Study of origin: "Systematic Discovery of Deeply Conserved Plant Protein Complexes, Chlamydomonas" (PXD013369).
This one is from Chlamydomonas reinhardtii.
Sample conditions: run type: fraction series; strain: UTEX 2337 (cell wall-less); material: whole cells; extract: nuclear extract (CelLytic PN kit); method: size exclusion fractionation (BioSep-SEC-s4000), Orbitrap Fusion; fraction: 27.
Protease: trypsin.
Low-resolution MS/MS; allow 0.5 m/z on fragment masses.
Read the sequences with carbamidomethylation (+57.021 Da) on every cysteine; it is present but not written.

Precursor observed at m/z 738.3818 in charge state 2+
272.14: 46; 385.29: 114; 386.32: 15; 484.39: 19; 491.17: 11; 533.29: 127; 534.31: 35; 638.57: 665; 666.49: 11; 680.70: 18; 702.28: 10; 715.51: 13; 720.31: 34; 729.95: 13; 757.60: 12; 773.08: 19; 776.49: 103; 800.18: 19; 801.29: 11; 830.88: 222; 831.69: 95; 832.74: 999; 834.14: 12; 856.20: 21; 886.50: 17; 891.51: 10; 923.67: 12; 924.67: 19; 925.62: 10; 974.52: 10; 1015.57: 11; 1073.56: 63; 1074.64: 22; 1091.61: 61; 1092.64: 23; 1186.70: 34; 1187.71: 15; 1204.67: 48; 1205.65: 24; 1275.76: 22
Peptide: SLPYEECLVLPR (0.99)
Calculated monoisotopic mass: 1474.7490 Da; Mass error: +0.0 ppm; Cleavages seen: 4 of 11; Protein match: Uncharacterized protein (CHLRE_12g515700v5, A0A2K3D3S9); Protein positions: 216-227; Observed mass: 1474.749 Da
Fragment matches: {"638.57": "y10(2+)", "385.29": "y3", "1073.56": "b9-H2O", "1091.61": "b9", "1204.67": "b10", "272.14": "y2", "1186.70": "b10-H2O", "1205.65": "b10 iso1", "1092.64": "b9 iso1", "1074.64": "b9-H2O iso1", "1275.76": "y10", "484.39": "y4", "1187.71": "b10-H2O iso1", "386.32": "y3 iso1", "974.52": "b8-H2O"}